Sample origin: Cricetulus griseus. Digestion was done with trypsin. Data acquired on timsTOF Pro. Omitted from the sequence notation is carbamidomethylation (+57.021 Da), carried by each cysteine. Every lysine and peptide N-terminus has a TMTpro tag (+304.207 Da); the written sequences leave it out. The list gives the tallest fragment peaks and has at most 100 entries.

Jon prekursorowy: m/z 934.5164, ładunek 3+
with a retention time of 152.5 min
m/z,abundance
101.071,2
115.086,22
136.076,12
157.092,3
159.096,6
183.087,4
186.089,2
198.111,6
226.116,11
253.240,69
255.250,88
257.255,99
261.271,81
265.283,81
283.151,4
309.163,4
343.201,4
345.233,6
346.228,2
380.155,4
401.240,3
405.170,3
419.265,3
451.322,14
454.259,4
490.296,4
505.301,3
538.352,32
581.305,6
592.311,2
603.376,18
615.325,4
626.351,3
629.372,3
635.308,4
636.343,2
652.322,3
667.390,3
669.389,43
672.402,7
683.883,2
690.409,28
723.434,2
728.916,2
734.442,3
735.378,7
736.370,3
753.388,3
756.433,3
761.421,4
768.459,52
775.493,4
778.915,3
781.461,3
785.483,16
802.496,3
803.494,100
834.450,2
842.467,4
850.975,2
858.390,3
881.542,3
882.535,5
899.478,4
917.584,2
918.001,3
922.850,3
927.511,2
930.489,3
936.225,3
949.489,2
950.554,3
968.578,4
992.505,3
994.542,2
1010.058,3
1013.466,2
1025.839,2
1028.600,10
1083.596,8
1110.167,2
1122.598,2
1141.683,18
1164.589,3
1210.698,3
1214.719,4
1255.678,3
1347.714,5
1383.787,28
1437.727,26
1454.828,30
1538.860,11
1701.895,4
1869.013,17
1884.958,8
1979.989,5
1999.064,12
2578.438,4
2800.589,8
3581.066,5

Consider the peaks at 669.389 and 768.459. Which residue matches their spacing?
Spacing 99.070 -> valine (V), residue mass 99.068.

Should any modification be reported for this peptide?
Modifications to report: none.

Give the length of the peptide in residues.
It contains 20 residues.

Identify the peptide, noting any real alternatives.
NAISLPQLNQATYDSLVMSK
Match confidence: 99%

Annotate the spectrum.
101.071 = Imm-Q, 136.076 = Imm-Y, 226.116 = internal PQ, 451.322 = y1+, 490.296 = b2+, 538.352 = y2+, 581.305 = internal PQLNQ, 603.376 = b3+, 615.325 = y8-NH3++, 669.389 = y3+, 672.402 = b4-H2O+, 690.409 = b4+, 768.459 = y4+, 775.493 = a5+, 785.483 = b5-H2O+, 803.494 = b5+, 881.542 = y5+, 882.535 = b6-H2O+, 950.554 = y6-H2O+, 968.578 = y6+, 1028.600 = b7+, 1083.596 = y7+, 1141.683 = b8+, 1347.714 = y9+, 1383.787 = b10+, 1454.828 = b11+, 1538.860 = b12-NH3+, 1701.895 = b13-NH3+, 1884.958 = y14-NH3+, 1999.064 = y15+

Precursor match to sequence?
Using the theoretical m/z of 934.5169, one obtains an error of -0.6 ppm.